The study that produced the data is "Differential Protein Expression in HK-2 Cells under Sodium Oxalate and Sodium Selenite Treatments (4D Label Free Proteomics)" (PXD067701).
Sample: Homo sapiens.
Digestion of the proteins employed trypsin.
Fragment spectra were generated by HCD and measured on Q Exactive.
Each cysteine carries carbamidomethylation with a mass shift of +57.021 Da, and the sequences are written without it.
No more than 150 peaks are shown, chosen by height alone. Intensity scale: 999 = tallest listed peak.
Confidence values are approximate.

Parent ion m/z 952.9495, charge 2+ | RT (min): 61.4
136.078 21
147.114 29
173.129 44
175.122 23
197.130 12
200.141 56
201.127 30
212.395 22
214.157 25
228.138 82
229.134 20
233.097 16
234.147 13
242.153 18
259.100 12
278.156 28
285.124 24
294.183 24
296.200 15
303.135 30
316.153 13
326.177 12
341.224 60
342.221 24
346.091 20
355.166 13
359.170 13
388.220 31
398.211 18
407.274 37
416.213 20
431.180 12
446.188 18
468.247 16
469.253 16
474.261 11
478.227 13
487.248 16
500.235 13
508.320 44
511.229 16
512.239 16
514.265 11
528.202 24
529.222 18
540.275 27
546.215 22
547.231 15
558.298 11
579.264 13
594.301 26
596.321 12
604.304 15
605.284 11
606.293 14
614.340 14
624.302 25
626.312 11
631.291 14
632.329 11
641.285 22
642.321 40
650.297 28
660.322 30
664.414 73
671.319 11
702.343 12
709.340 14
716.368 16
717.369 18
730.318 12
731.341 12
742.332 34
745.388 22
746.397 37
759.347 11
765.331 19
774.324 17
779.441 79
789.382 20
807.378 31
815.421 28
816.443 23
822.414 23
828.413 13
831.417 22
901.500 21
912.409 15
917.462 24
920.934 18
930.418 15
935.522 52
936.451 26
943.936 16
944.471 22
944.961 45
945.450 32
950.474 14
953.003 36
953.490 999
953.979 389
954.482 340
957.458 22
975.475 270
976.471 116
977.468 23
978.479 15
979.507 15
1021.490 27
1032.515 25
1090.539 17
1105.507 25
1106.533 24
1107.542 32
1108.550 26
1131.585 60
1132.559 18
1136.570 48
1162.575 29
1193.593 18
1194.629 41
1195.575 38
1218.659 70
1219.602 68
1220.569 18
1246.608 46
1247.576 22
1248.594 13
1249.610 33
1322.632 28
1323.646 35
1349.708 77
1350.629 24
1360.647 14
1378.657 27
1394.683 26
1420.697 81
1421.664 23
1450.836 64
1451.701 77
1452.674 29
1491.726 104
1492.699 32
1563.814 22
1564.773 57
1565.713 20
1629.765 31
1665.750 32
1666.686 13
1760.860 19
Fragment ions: y_1+ 147.114, y_2+ 234.147, y_4+ 478.227, y_5+ 579.264, y_6+ 650.297, y_7+ 765.331, y_9+ 975.475, y_11+ 1131.585, y_12+ 1246.608, b_2+ 201.127, b_3+ 316.153, b_4+ 431.180, b_5+ 546.215, b_7+ 774.324, b_9+ 930.418, y_9-H2O+ 957.458, b_5-H2O+ 528.202, b_6-H2O+ 641.285, b_9-H2O+ 912.409, a_2+ 173.129, p-H2O++ 943.936, y_9+ isotope 976.471, y_9+ 2nd isotope 977.468, y_9+ 3rd isotope 978.479
Putative peptide: SLDDDLDGVPLDATEDSK
ID confidence: probable
Also possible: n/a
Modified residues: none
Theoretical neutral mass: 1903.8535 Da
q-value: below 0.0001
Source protein: U2 snRNP-associated SURP motif-containing protein (U2SURP, O15042)
Location: 731-748
Taxon: Homo sapiens